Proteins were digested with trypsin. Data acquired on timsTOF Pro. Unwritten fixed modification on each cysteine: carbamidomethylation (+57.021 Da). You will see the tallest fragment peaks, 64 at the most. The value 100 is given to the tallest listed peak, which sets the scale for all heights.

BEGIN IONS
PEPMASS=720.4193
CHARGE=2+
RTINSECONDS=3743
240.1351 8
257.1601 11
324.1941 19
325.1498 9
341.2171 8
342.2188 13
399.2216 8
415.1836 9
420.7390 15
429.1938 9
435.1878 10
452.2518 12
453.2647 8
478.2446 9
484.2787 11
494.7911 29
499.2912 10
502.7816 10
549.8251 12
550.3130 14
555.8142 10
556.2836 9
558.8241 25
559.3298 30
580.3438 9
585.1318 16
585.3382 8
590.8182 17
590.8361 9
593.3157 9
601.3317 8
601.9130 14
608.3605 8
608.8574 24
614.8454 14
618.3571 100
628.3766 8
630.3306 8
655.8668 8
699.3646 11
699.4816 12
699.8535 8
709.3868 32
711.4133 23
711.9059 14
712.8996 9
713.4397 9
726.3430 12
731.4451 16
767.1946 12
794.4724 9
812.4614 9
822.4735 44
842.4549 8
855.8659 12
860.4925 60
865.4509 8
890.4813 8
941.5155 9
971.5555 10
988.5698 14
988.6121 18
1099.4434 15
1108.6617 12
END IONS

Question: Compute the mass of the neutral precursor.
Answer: That works out to 1438.824 Da: (m/z − 1.00728) × 2.

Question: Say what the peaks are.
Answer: y5+ 618.3571; y7+ 860.4925; b7+ 822.4735; b6+ 709.3868; y9++ 13C 559.3298; y8++ 494.7911; y9++ 558.8241; precursor-H2O++ 711.4133; b3+ 324.1941; b10++ 590.8182; y6+ 731.4451; y9-NH3++ 550.3130; precursor-NH3++ 711.9059; y8+ 988.5698; y9-H2O++ 549.8251; b4+ 452.2518; int. QK 257.1601; y8-NH3+ 971.5555; int. QKEL 499.2912; b5+ 580.3438; a7+ 794.4724; y5-NH3+ 601.3317; int. LVQ 341.2171; y10++ 608.3605

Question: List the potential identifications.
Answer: (-17.03)-QLVQKELPNFLK (confidence 0.99)

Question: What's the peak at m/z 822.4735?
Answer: The peak at m/z 822.4735 belongs to b7+, i.e. the first 7 residues (QLVQKEL), charge 1+.

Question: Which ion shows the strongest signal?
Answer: The identity of the m/z 618.3571 peak is y5+: the last 5 residues (PNFLK), charge 1+.

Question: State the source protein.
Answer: Protein S100-A9 (S100A9, P28783), residues 39 to 50.

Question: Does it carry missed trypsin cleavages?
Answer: Missed cleavages: 1; C-terminal to K5.